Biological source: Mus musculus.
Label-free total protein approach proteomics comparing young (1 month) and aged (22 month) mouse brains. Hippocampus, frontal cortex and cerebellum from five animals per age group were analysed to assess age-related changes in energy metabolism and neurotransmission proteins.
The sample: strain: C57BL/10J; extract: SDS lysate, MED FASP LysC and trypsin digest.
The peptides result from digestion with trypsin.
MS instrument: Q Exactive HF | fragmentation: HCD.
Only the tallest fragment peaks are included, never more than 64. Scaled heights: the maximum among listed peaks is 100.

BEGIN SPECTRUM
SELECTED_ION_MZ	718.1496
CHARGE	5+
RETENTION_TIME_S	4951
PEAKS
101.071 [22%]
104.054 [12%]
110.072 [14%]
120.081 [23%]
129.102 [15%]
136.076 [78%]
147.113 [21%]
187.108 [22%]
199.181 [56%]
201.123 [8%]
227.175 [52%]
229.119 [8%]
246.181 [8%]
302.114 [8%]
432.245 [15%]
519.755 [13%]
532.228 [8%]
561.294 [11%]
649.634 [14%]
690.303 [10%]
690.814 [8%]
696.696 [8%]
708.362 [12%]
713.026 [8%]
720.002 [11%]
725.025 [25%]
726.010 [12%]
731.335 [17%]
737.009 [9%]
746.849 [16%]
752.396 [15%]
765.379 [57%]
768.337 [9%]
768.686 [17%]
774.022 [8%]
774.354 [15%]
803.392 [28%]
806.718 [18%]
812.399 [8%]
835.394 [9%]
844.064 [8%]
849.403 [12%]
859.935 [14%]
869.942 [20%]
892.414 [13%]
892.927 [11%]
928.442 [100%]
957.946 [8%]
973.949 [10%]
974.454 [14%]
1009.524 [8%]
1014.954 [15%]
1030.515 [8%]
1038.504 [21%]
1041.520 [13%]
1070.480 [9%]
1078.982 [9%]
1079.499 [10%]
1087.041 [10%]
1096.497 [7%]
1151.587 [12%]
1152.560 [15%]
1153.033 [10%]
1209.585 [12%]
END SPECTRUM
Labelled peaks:
928.44  y(8)
136.08  Imm-Y
765.38  y(7)
199.18  a(2)
227.18  b(2)
725.03  b(18) 3+
120.08  Imm-F
101.07  Imm-Q
147.11  y(1)
806.72  b(20) 3+
129.10  y(1)-H2O
432.25  y(4)
1152.56  b(19) 2+
110.07  Imm-H
1041.52  y(9)
104.05  Imm-M
708.36  y(6)
1151.59  y(10)-H2O
1209.59  b(20) 2+
849.40  b(21) 3+
561.29  y(5)
1087.04  b(18) 2+
201.12  internal-EV-CO
246.18  y(2)
229.12  internal-EV
Putative peptide: LLYPDHFHLLRGNHETDNMNQIYGFEGEVK
Certainty: strong
Lower-ranked matches: none
Modifications: none
Molecular formula: C161H236N44O48S
Calculated monoisotopic mass: 3585.7099 Da
Error: +0.5 ppm
Backbone bonds with an ion: 12 of 29
From protein: Serine/threonine-protein phosphatase 5 (Ppp5c, Q60676)
Protein positions: 291-320
Protein's organism: Mus musculus
Residues the ladder does not order: Y3-N18, G27-E28